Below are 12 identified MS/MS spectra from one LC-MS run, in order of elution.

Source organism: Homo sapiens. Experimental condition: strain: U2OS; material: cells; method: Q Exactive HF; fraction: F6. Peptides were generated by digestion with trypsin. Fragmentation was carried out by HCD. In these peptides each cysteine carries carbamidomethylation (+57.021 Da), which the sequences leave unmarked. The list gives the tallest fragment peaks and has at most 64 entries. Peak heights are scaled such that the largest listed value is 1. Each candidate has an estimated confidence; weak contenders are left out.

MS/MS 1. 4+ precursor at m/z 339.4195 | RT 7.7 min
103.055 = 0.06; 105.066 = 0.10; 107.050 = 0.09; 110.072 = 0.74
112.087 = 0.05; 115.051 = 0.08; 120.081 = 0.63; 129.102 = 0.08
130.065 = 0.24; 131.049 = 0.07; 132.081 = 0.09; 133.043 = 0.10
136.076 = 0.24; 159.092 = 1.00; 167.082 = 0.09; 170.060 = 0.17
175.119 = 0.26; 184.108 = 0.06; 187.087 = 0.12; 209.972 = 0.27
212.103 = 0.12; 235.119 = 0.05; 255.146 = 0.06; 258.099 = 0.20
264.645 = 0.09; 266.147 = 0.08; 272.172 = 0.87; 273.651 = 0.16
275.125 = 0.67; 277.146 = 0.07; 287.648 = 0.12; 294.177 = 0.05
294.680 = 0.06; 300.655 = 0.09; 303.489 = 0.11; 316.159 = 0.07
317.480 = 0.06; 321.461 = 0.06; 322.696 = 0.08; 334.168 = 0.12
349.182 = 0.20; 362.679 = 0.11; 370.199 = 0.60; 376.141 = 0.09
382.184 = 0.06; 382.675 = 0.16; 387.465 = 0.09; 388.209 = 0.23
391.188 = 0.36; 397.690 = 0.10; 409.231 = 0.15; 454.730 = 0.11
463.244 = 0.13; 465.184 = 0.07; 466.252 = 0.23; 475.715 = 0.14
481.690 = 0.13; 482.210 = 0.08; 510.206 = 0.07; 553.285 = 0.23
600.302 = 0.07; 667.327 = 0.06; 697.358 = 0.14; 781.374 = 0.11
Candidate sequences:
1. HHLWGGNSGHPR 0.99
Modified residues: none | Elemental formula: C59H83N23O15 | Theoretical neutral mass: 1353.6439 Da
Matched peaks: imm(H) at 110.072, imm(R-NH3) at 112.087, int(GG) at 115.051, imm(W) at 159.092, y1 at 175.119, int(HP) at 235.119, y2-NH3 at 255.146, y2 at 272.172, b2 at 275.125, y5^2+ at 277.146, b4^2+ at 287.648, b5^2+ at 316.159, y6^2+ at 334.168, y7^2+ at 362.679, b3-H2O at 370.199, y8-H2O^2+ at 382.184, y8-NH3^2+ at 382.675, b3 at 388.209, y8^2+ at 391.188, y3 at 409.231, y4 at 466.252, y9-NH3^2+ at 475.715, y5 at 553.285, y6 at 667.327, y8 at 781.374

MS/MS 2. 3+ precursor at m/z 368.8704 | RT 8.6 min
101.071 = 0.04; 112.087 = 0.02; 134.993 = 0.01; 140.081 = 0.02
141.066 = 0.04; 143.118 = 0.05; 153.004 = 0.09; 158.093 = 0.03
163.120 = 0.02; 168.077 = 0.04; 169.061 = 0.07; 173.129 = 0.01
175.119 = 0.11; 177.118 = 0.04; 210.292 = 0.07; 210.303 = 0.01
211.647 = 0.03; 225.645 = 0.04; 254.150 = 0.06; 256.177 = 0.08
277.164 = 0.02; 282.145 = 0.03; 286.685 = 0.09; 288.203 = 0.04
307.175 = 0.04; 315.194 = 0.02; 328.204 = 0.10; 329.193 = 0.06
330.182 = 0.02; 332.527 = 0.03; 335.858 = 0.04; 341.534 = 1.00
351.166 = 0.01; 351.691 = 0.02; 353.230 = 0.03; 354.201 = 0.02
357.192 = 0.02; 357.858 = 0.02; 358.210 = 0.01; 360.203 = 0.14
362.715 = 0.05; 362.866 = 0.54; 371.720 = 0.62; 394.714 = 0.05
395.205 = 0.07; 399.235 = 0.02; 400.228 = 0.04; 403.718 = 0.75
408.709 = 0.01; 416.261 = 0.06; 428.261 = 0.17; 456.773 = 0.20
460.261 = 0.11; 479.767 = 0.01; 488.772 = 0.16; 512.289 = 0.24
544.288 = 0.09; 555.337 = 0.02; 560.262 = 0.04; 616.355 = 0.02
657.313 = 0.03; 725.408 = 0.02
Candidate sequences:
1. QGLSM[Oxidation]RQIR 0.99
Modified residues: oxidation on M5 | Elemental formula: C44H81N17O14S | Theoretical neutral mass: 1103.5870 Da
Matched peaks: a1 at 101.071, imm(R-NH3) at 112.087, a2 at 158.093, b2-H2O at 168.077, b2-NH3 at 169.061, y1 at 175.119, b3-NH3 at 282.145, y4^2+ at 286.685, y2 at 288.203, y7^3+ at 307.175, y5-CH4SO^2+ at 328.204, y5-NH3^2+ at 351.691, y5^2+ at 360.203, precursor-H2O^3+ at 362.866, y6-CH4SO^2+ at 371.720, y6-H2O^2+ at 394.714, y6-NH3^2+ at 395.205, y3-NH3 at 399.235, y6^2+ at 403.718, y3 at 416.261, y7-CH4SO^2+ at 428.261, y8-CH4SO^2+ at 456.773, y7^2+ at 460.261, y8-H2O^2+ at 479.767, y8^2+ at 488.772, y4-NH3 at 555.337
Apparently also in the isolation window: RVPPPCAPGR/3 at m/z 369.54, with b2 at 256.177, y3 at 329.193, b3 at 353.230, y4 at 400.228, y5 at 560.262, y6 at 657.313

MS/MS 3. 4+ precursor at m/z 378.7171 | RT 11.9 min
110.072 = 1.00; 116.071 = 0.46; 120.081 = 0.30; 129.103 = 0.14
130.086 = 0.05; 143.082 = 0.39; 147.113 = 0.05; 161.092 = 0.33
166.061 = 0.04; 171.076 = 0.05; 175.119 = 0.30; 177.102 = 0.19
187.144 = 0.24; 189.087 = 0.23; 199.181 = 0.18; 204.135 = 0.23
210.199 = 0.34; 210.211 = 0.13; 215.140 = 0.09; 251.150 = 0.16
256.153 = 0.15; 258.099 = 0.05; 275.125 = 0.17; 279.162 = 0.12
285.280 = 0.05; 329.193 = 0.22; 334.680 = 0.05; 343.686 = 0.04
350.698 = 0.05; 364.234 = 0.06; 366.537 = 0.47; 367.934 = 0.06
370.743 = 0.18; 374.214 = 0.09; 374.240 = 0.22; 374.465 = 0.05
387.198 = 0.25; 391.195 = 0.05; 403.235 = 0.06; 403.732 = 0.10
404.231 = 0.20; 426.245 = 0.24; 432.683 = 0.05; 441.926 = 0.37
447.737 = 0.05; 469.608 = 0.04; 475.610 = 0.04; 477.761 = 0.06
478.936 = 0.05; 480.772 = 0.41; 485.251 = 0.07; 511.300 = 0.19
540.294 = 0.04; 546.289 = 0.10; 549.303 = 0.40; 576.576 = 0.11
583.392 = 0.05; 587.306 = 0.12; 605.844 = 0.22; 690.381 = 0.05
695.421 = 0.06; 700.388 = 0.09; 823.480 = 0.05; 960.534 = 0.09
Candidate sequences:
1. STLIHHQAIHGIGK 0.99
Modified residues: none | Elemental formula: C67H110N22O18 | Theoretical neutral mass: 1510.8368 Da
Matched peaks: imm(H) at 110.072, y1-H2O at 129.103, y1-NH3 at 130.086, y1 at 147.113, a2 at 161.092, b2-H2O at 171.076, int(TL-CO) at 187.144, b2 at 189.087, y2 at 204.135, int(TL) at 215.140, int(IH) at 251.150, y5^2+ at 256.153, int(HH) at 275.125, int(LIH) at 364.234, y10^3+ at 366.537, precursor-H2O^4+ at 374.214, y4 at 374.240, precursor-H2O^4+ M+1 at 374.465, y8-NH3^2+ at 403.732, y11^3+ at 404.231, y12^3+ at 441.926, y13^3+ at 475.610, y9^2+ at 480.772, y5 at 511.300, y10^2+ at 549.303, y11^2+ at 605.844, y7 at 695.421, y8 at 823.480, y9 at 960.534

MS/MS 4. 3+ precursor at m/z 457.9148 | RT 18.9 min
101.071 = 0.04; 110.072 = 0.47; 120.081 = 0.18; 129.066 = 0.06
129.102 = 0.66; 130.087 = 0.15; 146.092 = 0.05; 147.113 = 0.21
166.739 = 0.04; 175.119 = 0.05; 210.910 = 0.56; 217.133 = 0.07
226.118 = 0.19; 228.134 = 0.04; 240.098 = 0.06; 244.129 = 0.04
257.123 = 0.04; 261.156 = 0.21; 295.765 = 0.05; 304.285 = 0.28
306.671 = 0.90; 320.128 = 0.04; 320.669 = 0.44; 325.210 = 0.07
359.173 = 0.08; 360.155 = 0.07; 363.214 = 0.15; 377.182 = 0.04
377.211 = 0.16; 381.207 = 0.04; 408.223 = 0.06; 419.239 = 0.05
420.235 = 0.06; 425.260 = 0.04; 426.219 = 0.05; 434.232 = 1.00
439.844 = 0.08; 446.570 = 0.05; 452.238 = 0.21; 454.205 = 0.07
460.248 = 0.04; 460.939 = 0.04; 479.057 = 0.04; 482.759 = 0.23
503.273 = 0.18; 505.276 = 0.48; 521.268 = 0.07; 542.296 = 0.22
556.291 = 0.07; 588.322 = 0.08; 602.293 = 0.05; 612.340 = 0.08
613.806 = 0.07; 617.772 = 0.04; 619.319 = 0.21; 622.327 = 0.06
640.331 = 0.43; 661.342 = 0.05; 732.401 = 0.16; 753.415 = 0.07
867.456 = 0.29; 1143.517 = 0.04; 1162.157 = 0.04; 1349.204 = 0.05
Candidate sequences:
1. FRQAHLNPFNK 0.99
Modified residues: none | Elemental formula: C63H94N20O15 | Theoretical neutral mass: 1370.7208 Da
Matched peaks: imm(Q) at 101.071, imm(H) at 110.072, imm(F) at 120.081, y1-H2O at 129.102, y1-NH3 at 130.087, y1 at 147.113, int(LN) at 228.134, y2-NH3 at 244.129, y2 at 261.156, b5^2+ at 320.669, int(NPF) at 359.173, b6^2+ at 377.211, y3 at 408.223, b7^2+ at 434.232, precursor-NH3^3+ at 452.238, b8^2+ at 482.759, b4 at 503.273, y4 at 505.276, b9^2+ at 556.291, y5-NH3 at 602.293, a5 at 612.340, y5 at 619.319, b5-H2O at 622.327, b5 at 640.331, y6 at 732.401, b6 at 753.415, b7 at 867.456

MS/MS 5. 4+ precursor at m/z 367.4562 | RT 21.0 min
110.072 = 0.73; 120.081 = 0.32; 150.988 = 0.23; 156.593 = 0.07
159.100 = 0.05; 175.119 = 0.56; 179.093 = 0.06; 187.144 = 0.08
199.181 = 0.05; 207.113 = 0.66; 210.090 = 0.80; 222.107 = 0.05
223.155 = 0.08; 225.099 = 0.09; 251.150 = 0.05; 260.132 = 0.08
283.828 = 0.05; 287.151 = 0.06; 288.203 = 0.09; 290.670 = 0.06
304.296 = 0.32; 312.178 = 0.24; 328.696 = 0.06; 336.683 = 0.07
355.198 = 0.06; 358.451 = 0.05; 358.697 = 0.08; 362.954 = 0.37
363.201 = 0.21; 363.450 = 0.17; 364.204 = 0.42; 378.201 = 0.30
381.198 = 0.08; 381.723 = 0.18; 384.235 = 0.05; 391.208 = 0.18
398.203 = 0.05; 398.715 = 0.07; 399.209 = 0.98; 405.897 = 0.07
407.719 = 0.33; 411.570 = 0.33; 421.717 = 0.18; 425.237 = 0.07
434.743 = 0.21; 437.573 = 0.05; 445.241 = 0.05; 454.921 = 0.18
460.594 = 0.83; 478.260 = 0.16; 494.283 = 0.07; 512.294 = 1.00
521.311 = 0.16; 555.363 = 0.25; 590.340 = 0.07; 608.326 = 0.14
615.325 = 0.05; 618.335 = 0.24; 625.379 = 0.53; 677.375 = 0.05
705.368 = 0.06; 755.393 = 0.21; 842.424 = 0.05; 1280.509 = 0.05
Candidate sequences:
1. SFRLNSHLLSHR 0.99
Modified residues: none | Elemental formula: C64H103N23O17 | Theoretical neutral mass: 1465.7902 Da
Matched peaks: imm(H) at 110.072, imm(F) at 120.081, y2^2+ at 156.593, y1 at 175.119, a2 at 207.113, int(HL-CO) at 223.155, int(SH) at 225.099, int(HL) at 251.150, y7^3+ at 283.828, y2 at 312.178, precursor-H2O^4+ at 362.954, precursor-NH3^4+ at 363.201, precursor-NH3^4+ M+1 at 363.450, y3-H2O at 381.198, y6^2+ at 381.723, int(RLN) at 384.235, b3 at 391.208, y3 at 399.209, y10^3+ at 411.570, b7^2+ at 421.717, y7^2+ at 425.237, y11^3+ at 460.594, b8^2+ at 478.260, y4-H2O at 494.283, y4 at 512.294, a5 at 590.340, b5 at 618.335, y5 at 625.379, a6 at 677.375, b6 at 705.368, b7 at 842.424

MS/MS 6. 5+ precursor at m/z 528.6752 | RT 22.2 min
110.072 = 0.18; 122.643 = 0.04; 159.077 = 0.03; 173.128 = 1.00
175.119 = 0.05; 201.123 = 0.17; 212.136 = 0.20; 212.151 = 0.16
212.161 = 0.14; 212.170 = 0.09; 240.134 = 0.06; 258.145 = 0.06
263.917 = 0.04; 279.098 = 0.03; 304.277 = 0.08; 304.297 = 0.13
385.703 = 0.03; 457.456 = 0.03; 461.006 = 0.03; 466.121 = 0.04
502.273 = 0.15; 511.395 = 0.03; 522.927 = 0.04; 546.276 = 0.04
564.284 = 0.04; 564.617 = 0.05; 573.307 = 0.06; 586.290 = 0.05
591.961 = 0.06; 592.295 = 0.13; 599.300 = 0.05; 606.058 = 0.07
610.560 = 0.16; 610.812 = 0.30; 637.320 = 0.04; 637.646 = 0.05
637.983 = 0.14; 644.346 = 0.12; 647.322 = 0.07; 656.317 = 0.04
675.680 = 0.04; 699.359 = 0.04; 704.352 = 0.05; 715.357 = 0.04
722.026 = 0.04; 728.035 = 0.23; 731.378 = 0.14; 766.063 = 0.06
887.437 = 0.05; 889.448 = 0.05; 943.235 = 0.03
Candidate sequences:
1. SLGSLASLHPRPGEGPGHSASAAGAQAR 0.90
Modified residues: none | Elemental formula: C110H179N39O37 | Theoretical neutral mass: 2638.3324 Da
Matched peaks: imm(H) at 110.072, int(AS) at 159.077, a2 at 173.128, y1 at 175.119, b2 at 201.123, b3-H2O at 240.134, b3 at 258.145, y5 at 502.273, y6 at 573.307, y19^3+ at 591.961, y19^3+ M+1 at 592.295, y20^3+ at 637.646, y7 at 644.346, y22^3+ at 704.352, y23^3+ at 728.035, y8 at 731.378, y19^2+ at 887.437, y10 at 889.448

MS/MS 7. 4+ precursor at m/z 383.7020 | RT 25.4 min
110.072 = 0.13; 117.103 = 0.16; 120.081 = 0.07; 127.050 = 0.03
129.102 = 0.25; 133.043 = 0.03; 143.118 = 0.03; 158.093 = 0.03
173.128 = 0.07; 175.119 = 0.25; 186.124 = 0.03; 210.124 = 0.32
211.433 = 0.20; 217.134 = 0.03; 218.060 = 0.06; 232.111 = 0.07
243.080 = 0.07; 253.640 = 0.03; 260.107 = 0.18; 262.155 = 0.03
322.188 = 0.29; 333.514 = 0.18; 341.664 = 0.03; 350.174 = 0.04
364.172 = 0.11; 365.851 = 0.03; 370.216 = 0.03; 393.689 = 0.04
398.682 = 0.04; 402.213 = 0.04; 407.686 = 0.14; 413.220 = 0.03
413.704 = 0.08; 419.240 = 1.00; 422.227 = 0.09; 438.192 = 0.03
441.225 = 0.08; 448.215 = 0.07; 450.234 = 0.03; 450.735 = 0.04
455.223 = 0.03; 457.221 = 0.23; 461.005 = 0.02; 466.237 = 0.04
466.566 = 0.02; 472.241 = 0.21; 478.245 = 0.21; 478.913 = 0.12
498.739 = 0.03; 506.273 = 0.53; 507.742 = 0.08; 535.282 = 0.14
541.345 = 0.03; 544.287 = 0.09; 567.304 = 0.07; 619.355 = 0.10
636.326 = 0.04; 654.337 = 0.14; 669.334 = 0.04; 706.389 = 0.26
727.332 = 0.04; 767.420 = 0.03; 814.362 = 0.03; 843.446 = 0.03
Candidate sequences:
1. VCGKPFHSLSPFR 0.99
Modified residues: only the fixed ones | Elemental formula: C70H106N20O17S | Theoretical neutral mass: 1530.7766 Da
Matched peaks: imm(H) at 110.072, imm(F) at 120.081, imm(C(cam)) at 133.043, y1-NH3 at 158.093, y1 at 175.119, int(GK) at 186.124, y3^2+ at 210.124, int(CG) at 218.060, a2 at 232.111, y4^2+ at 253.640, b2 at 260.107, y2 at 322.188, y3-NH3 at 402.213, y7-H2O^2+ at 413.220, b7^2+ at 413.704, y3 at 419.240, y7^2+ at 422.227, b8-H2O^2+ at 448.215, b8^2+ at 457.221, y12^3+ at 478.245, y4 at 506.273, y9-H2O^2+ at 535.282, y9^2+ at 544.287, y5 at 619.355, int(PFHSLS) at 669.334, y6 at 706.389, y7 at 843.446

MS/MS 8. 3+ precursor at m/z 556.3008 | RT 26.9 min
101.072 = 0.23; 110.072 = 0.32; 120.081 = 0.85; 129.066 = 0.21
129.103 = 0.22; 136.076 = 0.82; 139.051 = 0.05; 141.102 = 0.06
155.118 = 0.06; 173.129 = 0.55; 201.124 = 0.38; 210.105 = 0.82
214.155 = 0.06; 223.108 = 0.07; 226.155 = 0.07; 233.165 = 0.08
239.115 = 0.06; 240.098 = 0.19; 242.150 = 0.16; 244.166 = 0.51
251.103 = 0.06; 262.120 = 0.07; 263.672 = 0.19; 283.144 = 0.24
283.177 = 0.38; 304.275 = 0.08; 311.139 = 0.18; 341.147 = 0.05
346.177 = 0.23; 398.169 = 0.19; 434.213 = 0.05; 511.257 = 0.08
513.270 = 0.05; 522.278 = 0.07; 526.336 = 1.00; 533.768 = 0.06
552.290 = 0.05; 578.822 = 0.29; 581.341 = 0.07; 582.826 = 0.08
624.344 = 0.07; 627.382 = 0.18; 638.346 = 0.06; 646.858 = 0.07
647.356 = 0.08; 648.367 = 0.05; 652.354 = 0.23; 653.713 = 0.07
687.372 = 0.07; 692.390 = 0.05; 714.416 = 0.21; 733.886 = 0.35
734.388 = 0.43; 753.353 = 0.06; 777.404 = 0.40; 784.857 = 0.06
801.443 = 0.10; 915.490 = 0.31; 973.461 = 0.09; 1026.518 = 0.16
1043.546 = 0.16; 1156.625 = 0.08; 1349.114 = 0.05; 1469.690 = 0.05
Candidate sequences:
1. LSYFLQNSSTPGKPK 0.99
Modified residues: none | Elemental formula: C76H119N19O23 | Theoretical neutral mass: 1665.8726 Da
Matched peaks: imm(Q) at 101.072, imm(F) at 120.081, y1-H2O at 129.103, imm(Y) at 136.076, a2 at 173.129, b2 at 201.124, int(LQ-CO) at 214.155, int(SY-CO) at 223.108, y2-H2O at 226.155, int(LQ) at 242.150, y2 at 244.166, int(SY) at 251.103, y5^2+ at 263.672, int(YF-CO) at 283.144, int(PGK) at 283.177, int(YF) at 311.139, b3-H2O at 346.177, int(SYF) at 398.169, b4 at 511.257, y10-H2O^2+ at 513.270, y10^2+ at 522.278, y5 at 526.336, y11^2+ at 578.822, b5 at 624.344, y6 at 627.382, y12^2+ at 652.354, y7 at 714.416, y13^2+ at 733.886, b6-H2O at 734.388, y14^2+ at 777.404, y8 at 801.443, y9 at 915.490, y10-NH3 at 1026.518, y10 at 1043.546, y11 at 1156.625

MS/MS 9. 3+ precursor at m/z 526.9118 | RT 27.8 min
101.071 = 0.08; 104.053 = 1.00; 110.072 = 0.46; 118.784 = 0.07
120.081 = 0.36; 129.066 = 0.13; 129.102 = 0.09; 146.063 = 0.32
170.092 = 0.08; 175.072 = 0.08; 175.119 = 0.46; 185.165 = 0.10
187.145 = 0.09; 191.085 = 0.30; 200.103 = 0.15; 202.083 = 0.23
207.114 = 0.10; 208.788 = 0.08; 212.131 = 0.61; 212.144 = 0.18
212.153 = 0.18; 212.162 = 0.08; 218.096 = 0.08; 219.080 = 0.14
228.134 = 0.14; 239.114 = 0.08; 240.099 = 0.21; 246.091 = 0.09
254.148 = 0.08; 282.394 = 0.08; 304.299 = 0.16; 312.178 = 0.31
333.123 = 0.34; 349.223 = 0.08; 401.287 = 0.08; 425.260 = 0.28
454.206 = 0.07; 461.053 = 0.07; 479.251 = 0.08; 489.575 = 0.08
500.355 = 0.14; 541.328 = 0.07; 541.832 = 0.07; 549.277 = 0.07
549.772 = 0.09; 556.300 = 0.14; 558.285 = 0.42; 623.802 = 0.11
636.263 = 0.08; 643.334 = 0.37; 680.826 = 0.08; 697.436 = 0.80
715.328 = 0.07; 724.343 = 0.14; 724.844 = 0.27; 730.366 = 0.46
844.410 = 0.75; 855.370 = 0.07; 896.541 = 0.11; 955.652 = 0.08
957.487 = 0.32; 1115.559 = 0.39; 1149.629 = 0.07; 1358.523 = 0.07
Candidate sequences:
1. MSNMGTLNSSMLHR 0.99
Modified residues: none | Elemental formula: C62H107N21O21S3 | Theoretical neutral mass: 1577.7113 Da
Matched peaks: imm(M) at 104.053, imm(H) at 110.072, int(SS) at 175.072, y1 at 175.119, a2 at 191.085, int(SN) at 202.083, int(NM-CO) at 218.096, b2 at 219.080, int(LN) at 228.134, int(NM) at 246.091, y2 at 312.178, b3 at 333.123, y3 at 425.260, y8^2+ at 479.251, y10-H2O^2+ at 549.277, y10-NH3^2+ at 549.772, y4 at 556.300, y10^2+ at 558.285, y11^2+ at 623.802, y5 at 643.334, y12^2+ at 680.826, y13^2+ at 724.343, y6 at 730.366, y7 at 844.410, y8 at 957.487, y10 at 1115.559

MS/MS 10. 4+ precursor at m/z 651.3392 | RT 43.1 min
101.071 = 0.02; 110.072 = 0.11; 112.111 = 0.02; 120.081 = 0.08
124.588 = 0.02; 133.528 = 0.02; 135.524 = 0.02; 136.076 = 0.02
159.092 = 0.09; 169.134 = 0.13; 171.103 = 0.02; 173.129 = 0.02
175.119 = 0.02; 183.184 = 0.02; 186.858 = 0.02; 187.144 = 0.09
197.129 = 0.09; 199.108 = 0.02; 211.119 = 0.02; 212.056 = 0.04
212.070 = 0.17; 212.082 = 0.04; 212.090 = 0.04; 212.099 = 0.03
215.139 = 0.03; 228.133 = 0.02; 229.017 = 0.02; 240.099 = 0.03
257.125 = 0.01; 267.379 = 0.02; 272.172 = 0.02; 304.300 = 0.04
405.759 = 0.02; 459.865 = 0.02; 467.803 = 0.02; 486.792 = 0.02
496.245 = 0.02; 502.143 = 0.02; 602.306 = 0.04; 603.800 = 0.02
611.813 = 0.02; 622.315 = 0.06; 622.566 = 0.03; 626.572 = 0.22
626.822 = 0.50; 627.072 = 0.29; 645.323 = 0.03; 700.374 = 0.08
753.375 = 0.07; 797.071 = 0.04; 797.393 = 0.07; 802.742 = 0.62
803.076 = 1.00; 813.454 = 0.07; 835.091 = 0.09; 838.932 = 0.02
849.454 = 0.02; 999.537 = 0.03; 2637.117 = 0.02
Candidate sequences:
1. VPPSRLECQQALSHWLSNQVPR 0.90
Modified residues: only the fixed ones | Elemental formula: C113H180N36O33S | Theoretical neutral mass: 2601.3234 Da
Matched peaks: imm(Q) at 101.071, imm(H) at 110.072, imm(W) at 159.092, a2 at 169.134, y1 at 175.119, b2 at 197.129, y2 at 272.172, y20^4+ at 602.306, y10-NH3^2+ at 603.800, y21^4+ at 626.572, y21^4+ M+1 at 626.822, y21^4+ M+2 at 627.072, y6 at 700.374, y20^3+ at 802.742, y20^3+ M+1 at 803.076, y7 at 813.454, y21^3+ at 835.091, y8 at 999.537

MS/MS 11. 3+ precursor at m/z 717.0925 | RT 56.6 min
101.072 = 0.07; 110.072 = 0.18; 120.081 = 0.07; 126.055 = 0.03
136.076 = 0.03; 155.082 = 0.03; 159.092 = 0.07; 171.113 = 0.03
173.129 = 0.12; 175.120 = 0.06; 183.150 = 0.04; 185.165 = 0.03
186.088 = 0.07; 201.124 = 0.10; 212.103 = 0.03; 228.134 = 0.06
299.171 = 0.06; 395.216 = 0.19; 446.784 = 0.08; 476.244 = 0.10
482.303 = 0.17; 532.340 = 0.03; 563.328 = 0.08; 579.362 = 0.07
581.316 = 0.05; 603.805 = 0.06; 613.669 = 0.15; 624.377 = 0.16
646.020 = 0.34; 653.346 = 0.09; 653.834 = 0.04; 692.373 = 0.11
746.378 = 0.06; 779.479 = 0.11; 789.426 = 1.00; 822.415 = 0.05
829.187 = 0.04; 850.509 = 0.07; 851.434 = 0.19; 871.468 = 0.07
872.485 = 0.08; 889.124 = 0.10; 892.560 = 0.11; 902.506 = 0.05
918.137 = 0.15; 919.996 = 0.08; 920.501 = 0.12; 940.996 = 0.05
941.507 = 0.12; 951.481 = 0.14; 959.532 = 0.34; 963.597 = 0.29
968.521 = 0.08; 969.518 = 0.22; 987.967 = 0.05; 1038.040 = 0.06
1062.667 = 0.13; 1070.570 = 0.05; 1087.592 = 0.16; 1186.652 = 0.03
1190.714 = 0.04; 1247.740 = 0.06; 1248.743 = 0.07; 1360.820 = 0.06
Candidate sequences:
1. LLREPGLLAVQGLPEGLAFR 0.99
Modified residues: none | Elemental formula: C99H165N27O26 | Theoretical neutral mass: 2148.2419 Da
Matched peaks: imm(Q) at 101.072, imm(F) at 120.081, int(PG) at 155.082, int(GL) at 171.113, y1 at 175.120, int(QG) at 186.088, int(VQ) at 228.134, int(AVQ) at 299.171, y7^2+ at 395.216, b8^2+ at 446.784, b9^2+ at 482.303, y5 at 563.328, b12^2+ at 624.377, y6 at 692.373, b7 at 779.479, y7 at 789.426, b8 at 892.560, y8 at 902.506, y9 at 959.532, b9 at 963.597, b10 at 1062.667, y10-NH3 at 1070.570, y10 at 1087.592, y11 at 1186.652, b11 at 1190.714, b12 at 1247.740, b12 M+1 at 1248.743, b13 at 1360.820

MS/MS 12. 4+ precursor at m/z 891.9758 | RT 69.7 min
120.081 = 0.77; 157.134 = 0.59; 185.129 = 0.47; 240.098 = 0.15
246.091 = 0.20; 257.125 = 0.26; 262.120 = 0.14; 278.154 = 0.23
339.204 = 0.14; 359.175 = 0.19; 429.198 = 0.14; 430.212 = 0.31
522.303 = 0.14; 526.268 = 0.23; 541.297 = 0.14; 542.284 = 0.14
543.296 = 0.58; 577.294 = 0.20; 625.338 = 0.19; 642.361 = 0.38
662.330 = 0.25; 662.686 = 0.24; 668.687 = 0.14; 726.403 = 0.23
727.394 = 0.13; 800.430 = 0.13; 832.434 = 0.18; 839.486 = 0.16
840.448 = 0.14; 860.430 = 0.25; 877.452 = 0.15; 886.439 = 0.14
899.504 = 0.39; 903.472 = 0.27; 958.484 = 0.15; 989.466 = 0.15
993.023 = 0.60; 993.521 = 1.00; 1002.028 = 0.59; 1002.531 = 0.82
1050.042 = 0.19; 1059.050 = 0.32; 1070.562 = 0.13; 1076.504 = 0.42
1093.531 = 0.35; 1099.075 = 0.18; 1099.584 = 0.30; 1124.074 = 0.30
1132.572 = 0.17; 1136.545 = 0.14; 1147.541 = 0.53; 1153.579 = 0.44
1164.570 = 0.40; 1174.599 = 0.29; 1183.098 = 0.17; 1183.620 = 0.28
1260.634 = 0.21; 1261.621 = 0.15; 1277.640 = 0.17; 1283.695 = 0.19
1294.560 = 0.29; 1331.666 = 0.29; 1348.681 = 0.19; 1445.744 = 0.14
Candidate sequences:
1. AIMNLVTGVTSLTFNPTTEILAIASEKM[Oxidation]KEAVR 0.90
Modified residues: oxidation on M28 | Elemental formula: C156H266N40O50S2 | Theoretical neutral mass: 3563.8943 Da
Matched peaks: imm(F) at 120.081, a2 at 157.134, b2 at 185.129, int(MN) at 246.091, int(FN) at 262.120, int(IMN) at 359.175, int(PTTE) at 429.198, b4 at 430.212, b5-NH3 at 526.268, int(PTTEI) at 542.284, b5 at 543.296, b6-NH3 at 625.338, b6 at 642.361, b8 at 800.430, b9 at 899.504, y18-H2O^2+ at 993.023, y18-NH3^2+ at 993.521, y18^2+ at 1002.028, y18^2+ M+1 at 1002.531, y19-H2O^2+ at 1050.042, y19^2+ at 1059.050, b11-NH3 at 1070.562, y20-NH3^2+ at 1124.074, y21-NH3^2+ at 1174.599, b12-NH3 at 1183.620, b13-H2O at 1283.695